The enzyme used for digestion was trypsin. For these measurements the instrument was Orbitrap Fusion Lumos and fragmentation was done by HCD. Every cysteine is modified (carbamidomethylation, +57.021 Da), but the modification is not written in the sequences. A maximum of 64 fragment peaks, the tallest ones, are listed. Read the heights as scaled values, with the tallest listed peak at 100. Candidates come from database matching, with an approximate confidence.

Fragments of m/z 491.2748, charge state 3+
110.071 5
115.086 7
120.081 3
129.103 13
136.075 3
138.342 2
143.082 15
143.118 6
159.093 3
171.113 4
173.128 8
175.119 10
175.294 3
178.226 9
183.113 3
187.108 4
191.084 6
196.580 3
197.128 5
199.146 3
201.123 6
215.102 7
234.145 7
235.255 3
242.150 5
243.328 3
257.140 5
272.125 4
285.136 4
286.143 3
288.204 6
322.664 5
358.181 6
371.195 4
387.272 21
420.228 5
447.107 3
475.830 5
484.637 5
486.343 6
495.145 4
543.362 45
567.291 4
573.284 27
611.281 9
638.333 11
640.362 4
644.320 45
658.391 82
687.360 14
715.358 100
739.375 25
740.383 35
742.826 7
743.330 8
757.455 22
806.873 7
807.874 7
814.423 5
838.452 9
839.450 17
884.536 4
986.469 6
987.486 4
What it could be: {"RMAVDAAVDGVVIR": "99%"}
Modified residues: none; Elemental formula: C62H110N20O19S; Calculated monoisotopic mass: 1470.7977 Da; Error: +3.3 ppm; Matched intensity: 59%; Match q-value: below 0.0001; Order not shown by the fragments: R1-D5
Fragment ions:
110.071 5 unknown
115.086 7 unknown
120.081 3 unknown
129.103 13 unknown
136.075 3 unknown
138.342 2 unknown
143.082 15 unknown
143.118 6 AV-CO internal
159.093 3 unknown
171.113 4 AV internal
173.128 8 unknown
175.119 10 y1
175.294 3 unknown
178.226 9 unknown
183.113 3 unknown
187.108 4 VD-CO internal
191.084 6 unknown
196.580 3 unknown
197.128 5 unknown
199.146 3 VV internal
201.123 6 unknown
215.102 7 VD internal
234.145 7 unknown
235.255 3 unknown
242.150 5 unknown
243.328 3 unknown
257.140 5 unknown
272.125 4 VDG internal
285.136 4 unknown
286.143 3 unknown
288.204 6 y2
322.664 5 b6(2+)
358.181 6 b7(2+)
371.195 4 VDGV internal
387.272 21 y3
420.228 5 unknown
447.107 3 unknown
475.830 5 unknown
484.637 5 unknown
486.343 6 y4
495.145 4 unknown
543.362 45 y5
567.291 4 unknown
573.284 27 b5
611.281 9 unknown
638.333 11 unknown
640.362 4 unknown
644.320 45 b6
658.391 82 y6
687.360 14 a7
715.358 100 b7
739.375 25 unknown
740.383 35 unknown
742.826 7 unknown
743.330 8 unknown
757.455 22 y7
806.873 7 unknown
807.874 7 unknown
814.423 5 b8
838.452 9 unknown
839.450 17 unknown
884.536 4 unknown
986.469 6 b10
987.486 4 unknown
Apparently also in the isolation window: AAVTAFWSK/2 at m/z 490.77, with b2 143.08, y2 234.15, b3 242.15, y3 420.23, y4 567.29, y5 638.33, y6 739.38, y7 838.45